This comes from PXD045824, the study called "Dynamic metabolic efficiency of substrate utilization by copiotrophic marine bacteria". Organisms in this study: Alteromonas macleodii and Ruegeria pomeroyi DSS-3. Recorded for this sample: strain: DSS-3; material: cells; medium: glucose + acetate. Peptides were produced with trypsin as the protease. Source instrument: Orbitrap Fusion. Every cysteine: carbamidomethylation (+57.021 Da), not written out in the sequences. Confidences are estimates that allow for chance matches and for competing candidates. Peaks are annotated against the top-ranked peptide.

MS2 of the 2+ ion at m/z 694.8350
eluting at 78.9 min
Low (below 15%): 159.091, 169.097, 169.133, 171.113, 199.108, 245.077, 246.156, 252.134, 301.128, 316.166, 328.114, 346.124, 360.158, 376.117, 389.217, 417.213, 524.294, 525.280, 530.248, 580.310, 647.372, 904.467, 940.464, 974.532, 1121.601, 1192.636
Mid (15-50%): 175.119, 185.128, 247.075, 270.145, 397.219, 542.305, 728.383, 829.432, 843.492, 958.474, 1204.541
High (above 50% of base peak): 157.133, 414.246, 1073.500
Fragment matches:
- 175.12: y1 +R
- 246.16: y2 +A
- 414.25: y4 +PA
- 542.31: y5 +Q
- 728.38: y6 +W
- 829.43: y7 +T
- 958.47: y8 +E
- 1073.50: y9 +D
- 1204.54: y10 +M
- 185.13: b2 +AL
- 316.17: b3 +M
- 397.22: y4-NH3
- 525.28: y5-NH3
- 940.46: y8-H2O
- 157.13: a2
- 169.10: internal-PA
- 245.08: internal-DE
- 247.08: internal-MD
- 328.11: internal-DET-H2O
- 346.12: internal-DET
- 360.16: internal-LMD
- 376.12: internal-MDE
- 159.09: immonium W
Top hit: ALMDETWQPAAR, 99%
Calculated mass: 1387.6554 Da
Precursor error: +0.0 ppm
Matched intensity: 78%
Bond coverage: 9 of 11
Species: Ruegeria pomeroyi
Observed mass: 1387.655 Da
Residues whose order the peaks leave open: A1-L2, P9-A10